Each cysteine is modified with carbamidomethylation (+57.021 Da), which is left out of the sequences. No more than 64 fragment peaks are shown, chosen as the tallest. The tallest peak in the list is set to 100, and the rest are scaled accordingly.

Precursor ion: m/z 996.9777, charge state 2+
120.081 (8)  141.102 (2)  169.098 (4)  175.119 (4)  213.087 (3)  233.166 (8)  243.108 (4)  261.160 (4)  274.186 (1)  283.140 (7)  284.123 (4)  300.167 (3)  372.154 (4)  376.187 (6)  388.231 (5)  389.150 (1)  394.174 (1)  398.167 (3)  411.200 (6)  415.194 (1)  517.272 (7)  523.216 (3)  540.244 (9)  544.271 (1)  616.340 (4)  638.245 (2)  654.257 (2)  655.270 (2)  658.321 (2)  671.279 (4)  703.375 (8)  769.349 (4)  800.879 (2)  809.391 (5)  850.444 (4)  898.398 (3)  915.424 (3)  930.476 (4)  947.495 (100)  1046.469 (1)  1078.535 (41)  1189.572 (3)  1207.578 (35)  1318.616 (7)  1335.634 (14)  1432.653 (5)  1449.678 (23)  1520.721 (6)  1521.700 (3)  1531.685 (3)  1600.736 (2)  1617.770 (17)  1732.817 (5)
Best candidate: FLDPANQEMPFSVENVR - secure, 99%
Monoisotopic mass: 1991.9411 Da
Precursor error: -0.1 ppm
Intensity explained: 95%
From protein: leucine--tRNA ligase (LOC113496341, A0A7E5VSN7)
Ions assigned:
120.081	Imm-F
141.102	internal PA-CO
169.098	internal PA
175.119	y1
213.087	internal DP
233.166	a2
243.108	internal NQ
261.160	b2
274.186	y2
283.140	internal PAN
284.123	internal DPA
372.154	internal NQE
376.187	b3
388.231	y3
389.150	internal QEM
398.167	internal DPAN
411.200	internal PANQ
517.272	y4
540.244	internal PANQE
544.271	b5
616.340	y5
658.321	b6
671.279	internal PANQEM
703.375	y6
769.349	b7-NH3
800.879	y14-NH3 2+
809.391	y14 2+
850.444	y7
898.398	b8-NH3
915.424	b8
930.476	y8-NH3
947.495	y8
1046.469	b9
1078.535	y9
1189.572	y10-H2O
1207.578	y10
1318.616	y11-NH3
1335.634	y11
1432.653	y12-NH3
1449.678	y12
1520.721	y13
1600.736	y14-NH3
1617.770	y14
1732.817	y15

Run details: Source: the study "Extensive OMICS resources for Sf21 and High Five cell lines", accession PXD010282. The study's record names Spodoptera frugiperda and Trichoplusia ni. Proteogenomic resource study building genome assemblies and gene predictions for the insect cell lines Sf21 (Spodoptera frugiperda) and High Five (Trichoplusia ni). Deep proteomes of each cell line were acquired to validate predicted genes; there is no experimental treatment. Proteolytic enzyme: trypsin. Fragment peaks have been charge-reduced to 1+ wherever their charge could be determined.